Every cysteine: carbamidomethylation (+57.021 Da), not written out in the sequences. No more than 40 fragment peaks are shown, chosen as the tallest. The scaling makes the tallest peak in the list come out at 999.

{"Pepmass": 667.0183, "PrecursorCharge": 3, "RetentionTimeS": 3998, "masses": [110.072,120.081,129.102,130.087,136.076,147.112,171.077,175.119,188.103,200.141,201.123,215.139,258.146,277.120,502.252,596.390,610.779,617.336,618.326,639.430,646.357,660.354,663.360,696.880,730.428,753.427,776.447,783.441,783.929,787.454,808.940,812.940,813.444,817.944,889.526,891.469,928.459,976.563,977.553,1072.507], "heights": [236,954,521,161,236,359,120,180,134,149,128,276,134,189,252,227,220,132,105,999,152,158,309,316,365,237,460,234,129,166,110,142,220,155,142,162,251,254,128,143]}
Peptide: KANVGFLPPFPTLDPEEK [0.90]
Modifications: none; Mass error: -6.6 ppm; Cleavages seen: 6 of 17; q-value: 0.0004; Protein: Afamin (Afm, O89020)
Peak labels:
120.081	immonium F
129.102	y_1-18
730.428	b_7
147.112	y_1
502.252	y_4
928.459	y_8
891.469	y_16-18^2
130.087	y_1-17
200.141	b_2
258.146	y_2-18
617.336	b_6

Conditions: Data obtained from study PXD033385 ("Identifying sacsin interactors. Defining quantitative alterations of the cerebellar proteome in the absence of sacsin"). Organisms in this study: Homo sapiens and Mus musculus. The enzyme used for digestion was trypsin. Fragmentation was done with HCD.